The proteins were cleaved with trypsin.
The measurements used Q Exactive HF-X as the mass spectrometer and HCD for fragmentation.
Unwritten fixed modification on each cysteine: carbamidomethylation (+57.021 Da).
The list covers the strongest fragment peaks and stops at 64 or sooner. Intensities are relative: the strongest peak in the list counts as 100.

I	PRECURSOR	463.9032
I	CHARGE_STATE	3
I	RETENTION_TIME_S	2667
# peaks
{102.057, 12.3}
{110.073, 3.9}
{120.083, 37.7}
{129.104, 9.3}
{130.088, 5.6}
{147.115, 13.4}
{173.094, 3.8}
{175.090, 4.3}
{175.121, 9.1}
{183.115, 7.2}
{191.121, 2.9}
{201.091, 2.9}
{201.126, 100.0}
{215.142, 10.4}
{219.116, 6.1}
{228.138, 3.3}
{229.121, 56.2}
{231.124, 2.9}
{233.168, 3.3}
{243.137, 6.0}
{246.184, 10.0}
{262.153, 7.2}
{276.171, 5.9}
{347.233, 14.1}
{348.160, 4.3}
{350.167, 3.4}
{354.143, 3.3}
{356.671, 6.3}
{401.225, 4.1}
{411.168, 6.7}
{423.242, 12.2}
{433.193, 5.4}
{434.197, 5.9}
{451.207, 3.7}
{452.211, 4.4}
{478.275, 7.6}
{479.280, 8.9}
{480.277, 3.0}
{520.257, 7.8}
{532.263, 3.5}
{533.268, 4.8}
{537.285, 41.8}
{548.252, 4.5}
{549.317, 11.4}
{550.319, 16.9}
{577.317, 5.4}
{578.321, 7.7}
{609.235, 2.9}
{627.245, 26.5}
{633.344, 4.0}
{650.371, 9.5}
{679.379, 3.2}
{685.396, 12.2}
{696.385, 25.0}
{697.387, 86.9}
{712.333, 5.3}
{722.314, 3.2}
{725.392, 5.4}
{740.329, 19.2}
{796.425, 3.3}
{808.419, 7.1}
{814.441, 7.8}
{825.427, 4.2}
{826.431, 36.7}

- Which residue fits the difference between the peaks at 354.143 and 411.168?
  The distance between the peaks is 57.025, which fits the residue mass of glycine (G), 57.021.

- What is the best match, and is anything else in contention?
  SEHGTDILNFTR 99%

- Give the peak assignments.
  102.057 [E immonium], 110.073 [H immonium], 120.083 [F immonium], 175.121 [y1], 276.171 [y2], 354.143 [b3], 411.168 [b4], 423.242 [y3], 520.257 [y4-17], 537.285 [y4], 609.235 [b6-18], 627.245 [b6], 633.344 [y5-17], 650.371 [y5], 712.333 [a7], 722.314 [b7-18], 740.329 [b7]
Probable second peptide in the scan: VEFAMTVK, 2+, precursor 462.75. Ions: 147.115 [y1], 229.121 [b2], 246.184 [y2], 347.233 [y3], 478.275 [y4], 549.317 [y5], 696.385 [y6], 825.427 [y7]